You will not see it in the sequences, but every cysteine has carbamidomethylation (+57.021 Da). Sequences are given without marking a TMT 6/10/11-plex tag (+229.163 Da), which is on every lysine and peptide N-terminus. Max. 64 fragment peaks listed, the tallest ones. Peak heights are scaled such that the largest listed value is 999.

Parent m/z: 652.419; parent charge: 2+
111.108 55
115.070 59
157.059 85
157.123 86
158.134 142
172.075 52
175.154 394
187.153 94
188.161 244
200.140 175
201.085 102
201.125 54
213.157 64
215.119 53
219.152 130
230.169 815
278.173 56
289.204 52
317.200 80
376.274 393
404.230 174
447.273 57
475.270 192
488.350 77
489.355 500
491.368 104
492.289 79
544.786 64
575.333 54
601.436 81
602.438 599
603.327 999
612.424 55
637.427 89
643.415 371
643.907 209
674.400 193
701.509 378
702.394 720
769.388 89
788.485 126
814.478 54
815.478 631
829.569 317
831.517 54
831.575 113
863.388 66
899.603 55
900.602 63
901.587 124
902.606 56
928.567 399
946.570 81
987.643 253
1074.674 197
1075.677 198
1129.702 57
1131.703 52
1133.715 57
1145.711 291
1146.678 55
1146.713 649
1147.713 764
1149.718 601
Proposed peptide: SSAQVLLK [0.99]
Formula: C53[13C]8H108N12[15N]2O16; Calculated mass: 1302.8277 Da; Matched intensity: 55%; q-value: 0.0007; Neutral mass: 1302.823 Da
Fragment ions:
213.157  internal VL
230.169  intact tag
289.204  a1
317.200  b1
376.274  y1
404.230  b2
447.273  a3
475.270  b3
489.355  y2
575.333  a4
602.438  y3
603.327  b4
643.415  prec-H2O^2+
643.907  prec-NH3^2+
674.400  a5
701.509  y4
702.394  b5
815.478  b6
829.569  y5
900.602  y6
928.567  b7
987.643  y7

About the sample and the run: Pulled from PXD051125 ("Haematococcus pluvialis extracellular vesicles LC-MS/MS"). Sample details: organism: Haematococcus pluvialis; material: extracellular vesicles from culture medium; treatment: high light (350 µmol/m2/s) and sodium acetate (45 mM) stress; extract: exosome protein extraction kit, tryptic peptides; method: TMT labelling, HPLC fractionation, LC-MS/MS. The sample was digested using trypsin.